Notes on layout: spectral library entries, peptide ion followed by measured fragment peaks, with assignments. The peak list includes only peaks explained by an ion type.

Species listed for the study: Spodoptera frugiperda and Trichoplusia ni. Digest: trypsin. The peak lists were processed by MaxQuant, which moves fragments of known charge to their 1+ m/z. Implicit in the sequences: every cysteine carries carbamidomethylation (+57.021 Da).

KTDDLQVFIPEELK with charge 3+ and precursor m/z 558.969
615.335/1.000 (y5)
120.081/0.831 (imm. F)
443.178/0.278 (b4-NH3)
701.347/0.266 (b6)
460.204/0.241 (b4)
173.092/0.229 (b3^2)
129.102/0.223 (y1-H2O)
800.415/0.218 (b7)
147.113/0.177 (y1)
573.288/0.144 (b5)
728.419/0.124 (y6)
875.485/0.108 (y7)
Est. probability: 99%